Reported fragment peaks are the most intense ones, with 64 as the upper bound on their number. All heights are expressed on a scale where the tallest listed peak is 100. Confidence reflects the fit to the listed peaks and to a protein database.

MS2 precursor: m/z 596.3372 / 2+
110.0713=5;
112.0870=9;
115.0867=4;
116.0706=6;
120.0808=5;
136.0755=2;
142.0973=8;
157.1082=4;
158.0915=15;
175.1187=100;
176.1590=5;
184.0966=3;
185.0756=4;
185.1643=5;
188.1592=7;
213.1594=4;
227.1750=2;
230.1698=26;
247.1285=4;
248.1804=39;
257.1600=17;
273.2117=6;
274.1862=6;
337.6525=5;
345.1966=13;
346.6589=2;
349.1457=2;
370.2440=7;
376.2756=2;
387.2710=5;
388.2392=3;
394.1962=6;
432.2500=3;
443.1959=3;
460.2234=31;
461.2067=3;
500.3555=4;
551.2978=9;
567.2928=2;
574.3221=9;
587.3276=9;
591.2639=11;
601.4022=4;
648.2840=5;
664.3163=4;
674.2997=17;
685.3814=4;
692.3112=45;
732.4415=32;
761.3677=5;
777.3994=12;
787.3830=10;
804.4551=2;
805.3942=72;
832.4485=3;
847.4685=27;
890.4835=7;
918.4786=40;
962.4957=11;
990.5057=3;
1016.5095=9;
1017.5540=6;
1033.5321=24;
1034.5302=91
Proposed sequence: [+229.1629]-DDMTLLVR
Reliability: 0.99
PTMs: a TMT 6/10/11-plex tag on the N-terminus; Elemental formula: C48[13C]4H91N12[15N]O16S; Calculated monoisotopic mass: 1190.6532 Da; Error: +5.6 ppm; Share of listed intensity explained: 64%; Bonds covered: 7 of 7; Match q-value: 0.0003; Source protein: TGF-beta-activated kinase 1 and MAP3K7-binding protein 1 (NEMVEDRAFT_v1g83705, A7RJP0); Observed mass: 1190.660 Da; Residues whose order the peaks leave open: none
Ion assignments: 112.0870 is imm. R-NH3 | 157.1082 is y1-H2O | 158.0915 is y1-NH3 | 175.1187 is y1 | 185.1643 is int. LV-CO | 213.1594 is int. LV | 227.1750 is int. LL | 230.1698 is cleaved tag | 257.1600 is y2-NH3 | 274.1862 is y2 | 345.1966 is b1 | 370.2440 is y3-NH3 | 387.2710 is y3 | 460.2234 is b2 | 461.2067 is int. DMTL | 500.3555 is y4 | 587.3276 is parent-H2O++ | 591.2639 is b3 | 601.4022 is y5 | 664.3163 is a4 | 674.2997 is b4-H2O | 692.3112 is b4 | 732.4415 is y6 | 777.3994 is a5 | 787.3830 is b5-H2O | 805.3942 is b5 | 847.4685 is y7 | 890.4835 is a6 | 918.4786 is b6 | 1017.5540 is b7

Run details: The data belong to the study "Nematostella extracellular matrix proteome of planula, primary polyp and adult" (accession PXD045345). Derived from Nematostella vectensis. The sample: material: decellularized mesoglea (extracellular matrix). Digestion protease: trypsin. Which instrument? Q Exactive.